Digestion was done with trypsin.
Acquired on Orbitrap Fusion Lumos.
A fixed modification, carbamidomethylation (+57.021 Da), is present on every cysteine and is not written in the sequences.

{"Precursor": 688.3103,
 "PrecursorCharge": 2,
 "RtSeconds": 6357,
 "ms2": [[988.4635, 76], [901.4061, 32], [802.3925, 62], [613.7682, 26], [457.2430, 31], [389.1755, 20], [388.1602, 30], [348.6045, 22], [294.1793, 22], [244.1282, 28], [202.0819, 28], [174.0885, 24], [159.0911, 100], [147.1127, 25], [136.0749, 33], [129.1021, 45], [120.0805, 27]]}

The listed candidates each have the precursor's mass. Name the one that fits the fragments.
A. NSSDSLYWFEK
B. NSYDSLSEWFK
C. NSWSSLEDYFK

Answer: C

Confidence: 99%
Matched peaks:
  120.0805 Imm-F
  129.1021 y1-H2O
  136.0749 Imm-Y
  147.1127 y1
  159.0911 Imm-W
  174.0885 a2
  202.0819 b2
  294.1793 y2
  388.1602 b3
  457.2430 y3
  988.4635 y8